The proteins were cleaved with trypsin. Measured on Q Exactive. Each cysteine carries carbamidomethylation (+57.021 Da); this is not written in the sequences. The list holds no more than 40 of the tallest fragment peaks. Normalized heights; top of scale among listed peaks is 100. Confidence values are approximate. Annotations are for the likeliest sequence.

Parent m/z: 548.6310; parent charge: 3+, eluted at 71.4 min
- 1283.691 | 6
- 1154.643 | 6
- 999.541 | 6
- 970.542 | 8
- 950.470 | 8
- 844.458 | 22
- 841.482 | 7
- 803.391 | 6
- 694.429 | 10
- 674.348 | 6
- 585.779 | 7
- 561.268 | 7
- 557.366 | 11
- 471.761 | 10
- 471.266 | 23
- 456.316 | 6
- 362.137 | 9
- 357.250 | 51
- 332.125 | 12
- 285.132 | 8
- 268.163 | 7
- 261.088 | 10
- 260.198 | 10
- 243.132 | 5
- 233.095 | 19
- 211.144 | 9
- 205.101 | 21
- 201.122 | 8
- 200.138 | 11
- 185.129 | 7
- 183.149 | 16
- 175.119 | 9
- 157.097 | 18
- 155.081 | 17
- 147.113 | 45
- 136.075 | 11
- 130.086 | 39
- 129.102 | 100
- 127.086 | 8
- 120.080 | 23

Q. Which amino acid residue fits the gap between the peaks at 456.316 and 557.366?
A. They sit 101.050 apart, and that matches threonine (T) (residue mass 101.048).

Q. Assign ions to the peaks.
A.
147.113: y1 +K
260.198: y2 +L
357.250: y3 +P
456.316: y4 +V
557.366: y5 +T
694.429: y6 +H
841.482: y7 +F
970.542: y8 +E
1154.643: y10 +AL
1283.691: y11 +E
561.268: b5
674.348: b6 +L
803.391: b7 +E
950.470: b8 +F
129.102: y1-H2O
130.086: y1-NH3
585.779: b10-H2O++
183.149: internal PL-CO
185.129: internal AL
201.122: internal TV
205.101: internal TM-CO
211.144: internal PL
233.095: internal TM
243.132: internal LE
261.088: internal ME
285.132: internal FH
332.125: internal MEA
362.137: internal TME
120.080: imm F

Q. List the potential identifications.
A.
1. KTMEALEFHTVPLK (confident, 99%)

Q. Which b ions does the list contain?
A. b5, b6, b7 and b8.

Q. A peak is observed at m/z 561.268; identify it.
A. At m/z 561.268 the ion is b5, which denotes the first 5 residues (KTMEA), charge 1+.